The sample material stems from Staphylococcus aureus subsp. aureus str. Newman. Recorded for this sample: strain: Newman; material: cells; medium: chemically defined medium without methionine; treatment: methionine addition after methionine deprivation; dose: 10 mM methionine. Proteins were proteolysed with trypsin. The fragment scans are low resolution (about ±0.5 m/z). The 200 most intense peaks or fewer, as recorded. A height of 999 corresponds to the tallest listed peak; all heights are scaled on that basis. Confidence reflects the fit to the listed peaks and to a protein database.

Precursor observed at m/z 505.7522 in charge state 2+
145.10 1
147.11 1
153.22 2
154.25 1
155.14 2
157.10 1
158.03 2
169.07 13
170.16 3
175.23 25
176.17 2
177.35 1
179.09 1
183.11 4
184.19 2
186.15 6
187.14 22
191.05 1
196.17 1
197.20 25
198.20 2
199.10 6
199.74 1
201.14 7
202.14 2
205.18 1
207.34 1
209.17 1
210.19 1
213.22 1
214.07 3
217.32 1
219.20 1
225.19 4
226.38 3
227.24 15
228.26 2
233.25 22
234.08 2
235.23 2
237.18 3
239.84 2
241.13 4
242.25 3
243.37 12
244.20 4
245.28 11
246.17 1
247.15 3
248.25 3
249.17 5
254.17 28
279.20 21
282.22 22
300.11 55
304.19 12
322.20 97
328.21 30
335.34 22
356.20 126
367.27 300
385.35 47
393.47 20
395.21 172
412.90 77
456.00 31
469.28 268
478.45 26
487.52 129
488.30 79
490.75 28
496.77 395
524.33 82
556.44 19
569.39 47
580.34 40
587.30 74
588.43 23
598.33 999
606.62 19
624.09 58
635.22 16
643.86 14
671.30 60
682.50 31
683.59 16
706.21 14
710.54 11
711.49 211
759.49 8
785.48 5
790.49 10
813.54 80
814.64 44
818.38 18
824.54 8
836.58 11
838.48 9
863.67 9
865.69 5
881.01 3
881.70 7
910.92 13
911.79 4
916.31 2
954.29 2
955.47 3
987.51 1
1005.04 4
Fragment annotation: 175.23 = y1 +R, 322.20 = y2 +F, 469.28 = y3 +M[+15.9949], 598.33 = y4 +E, 711.49 = y5 +I, 356.20 = y5++, 412.90 = y6++ +L, 187.14 = b2 +EG, 300.11 = b3 +L, 580.34 = y4-H2O, 282.22 = b3-H2O, 395.21 = b4-H2O, 524.33 = b5-H2O, 671.30 = b6-H2O, 385.35 = a4, 496.77 = p-H2O++
Assignment: EGLIEM[+15.9949]FR (99%)
Mods: oxidation on M6
Elemental formula: C44H71N11O14S
Calculated mass: 1009.4903 Da
Error: -0.4 ppm
Bonds covered: 6 of 7
Precursor neutral mass: 1009.490 Da
Order not shown by the fragments: E1-G2